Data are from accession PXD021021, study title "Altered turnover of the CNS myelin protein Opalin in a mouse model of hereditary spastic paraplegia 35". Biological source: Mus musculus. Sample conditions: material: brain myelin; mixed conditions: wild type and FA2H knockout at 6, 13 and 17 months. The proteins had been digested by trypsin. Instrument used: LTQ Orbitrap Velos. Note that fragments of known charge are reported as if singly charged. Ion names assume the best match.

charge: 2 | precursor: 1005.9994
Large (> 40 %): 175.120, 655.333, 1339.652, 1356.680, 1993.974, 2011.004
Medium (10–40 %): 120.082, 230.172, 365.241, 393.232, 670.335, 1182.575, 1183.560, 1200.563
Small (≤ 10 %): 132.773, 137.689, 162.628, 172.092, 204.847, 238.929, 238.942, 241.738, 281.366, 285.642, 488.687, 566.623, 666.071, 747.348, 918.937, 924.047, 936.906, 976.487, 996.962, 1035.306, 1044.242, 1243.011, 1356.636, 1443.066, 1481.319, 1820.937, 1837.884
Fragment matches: 120.082 (imm F), 175.120 (y1), 230.172 (tag ion), 365.241 (a1), 393.232 (b1), 655.333 (b3), 670.335 (y10-NH3^2), 747.348 (y5), 918.937 (b12^2), 1339.652 (y10-NH3), 1356.680 (y10), 2011.004 (prec)
Best hit: [+229.1629]-YFDPLRNEYFFDR
Assignment confidence: probable, 90%
Formula: C93[13C]4H132N21[15N]O25
Calculated monoisotopic mass: 2009.9839 Da
Mass error: +0.2 ppm
Bond coverage: 4 of 12
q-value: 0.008
Neutral mass: 2009.984 Da